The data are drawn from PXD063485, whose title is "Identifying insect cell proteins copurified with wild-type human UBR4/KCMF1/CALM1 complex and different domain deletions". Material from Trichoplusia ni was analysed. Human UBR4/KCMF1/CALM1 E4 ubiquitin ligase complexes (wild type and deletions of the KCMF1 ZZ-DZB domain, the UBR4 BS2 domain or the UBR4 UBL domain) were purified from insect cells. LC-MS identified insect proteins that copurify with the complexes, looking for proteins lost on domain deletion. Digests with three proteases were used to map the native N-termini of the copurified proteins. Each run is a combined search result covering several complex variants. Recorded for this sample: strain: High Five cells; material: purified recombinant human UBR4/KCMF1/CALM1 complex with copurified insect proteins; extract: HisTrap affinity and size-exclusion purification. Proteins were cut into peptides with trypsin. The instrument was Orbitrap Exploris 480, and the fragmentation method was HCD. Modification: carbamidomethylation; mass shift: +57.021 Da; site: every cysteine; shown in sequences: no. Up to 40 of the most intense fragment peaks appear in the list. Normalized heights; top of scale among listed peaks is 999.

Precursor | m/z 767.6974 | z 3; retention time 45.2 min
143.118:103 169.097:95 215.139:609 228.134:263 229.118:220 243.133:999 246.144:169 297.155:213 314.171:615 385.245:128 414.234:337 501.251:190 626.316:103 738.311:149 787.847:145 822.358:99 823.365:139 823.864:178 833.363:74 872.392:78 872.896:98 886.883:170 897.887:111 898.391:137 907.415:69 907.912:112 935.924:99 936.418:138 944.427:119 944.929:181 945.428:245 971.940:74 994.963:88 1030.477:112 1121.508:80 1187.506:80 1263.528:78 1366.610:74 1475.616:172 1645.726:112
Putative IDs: {"LEAVGSGSPHGSTPSHSSPDPAQV": "90%"}
Precursor mass error: +1.5 ppm | Intensity explained: 66% | Backbone bonds with an ion: 8 of 23 | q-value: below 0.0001 | Precursor neutral mass: 2300.070 Da | Order taken from the database: L1-E2, G5-S6, G7-H10, G11-S18, P19-D20, P21-A22, Q23-V24
Matched peaks: 169.10 (PA internal); 215.14 (a2+); 228.13 (y2-H2O+); 229.12 (y2-NH3+); 243.13 (b2+); 246.14 (y2+); 297.16 (PAQ internal); 314.17 (b3+); 414.23 (y4+); 626.32 (y6+); 872.90 (y18++); 907.42 (y19-H2O++); 907.91 (y19-H2O++ 13C); 935.92 (y20-H2O++); 936.42 (y20-NH3++); 944.43 (b20++); 944.93 (y20++); 945.43 (y20++ 13C); 1366.61 (y14+)